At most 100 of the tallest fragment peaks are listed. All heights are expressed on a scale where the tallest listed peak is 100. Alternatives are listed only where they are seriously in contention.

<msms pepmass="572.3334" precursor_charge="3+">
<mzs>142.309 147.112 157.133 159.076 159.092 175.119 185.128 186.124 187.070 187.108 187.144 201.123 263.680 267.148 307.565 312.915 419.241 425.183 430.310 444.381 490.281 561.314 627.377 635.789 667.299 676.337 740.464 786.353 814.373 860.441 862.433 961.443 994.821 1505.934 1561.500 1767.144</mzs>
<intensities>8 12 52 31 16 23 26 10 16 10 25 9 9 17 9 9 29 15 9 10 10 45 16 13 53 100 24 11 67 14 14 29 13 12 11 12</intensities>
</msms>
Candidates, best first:
- (cam)-TLVKGAIISVDAAPFR | medium
- TLVK(cam)GAIISVDAAPFR | very low
Too few site-determining ions to place the modification firmly.
Source protein: Small ribosomal subunit protein eS8 (rps-8, P48156); Location: 95-110; Precursor neutral mass: 1713.978 Da
Peak annotations under the best match: [(159.076, "b1"), (175.119, "y1"), (419.241, "y3"), (490.281, "y4"), (561.314, "y5"), (627.377, "b6"), (676.337, "y6"), (740.464, "b7"), (862.433, "y8")]

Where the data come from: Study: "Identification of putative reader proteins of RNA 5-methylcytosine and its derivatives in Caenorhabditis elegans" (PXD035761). Sample from Caenorhabditis elegans. Digestion was done with trypsin. What were the spectra measured on? Q Exactive. Fragments with a clear isotope pattern were recalculated as singly charged ions.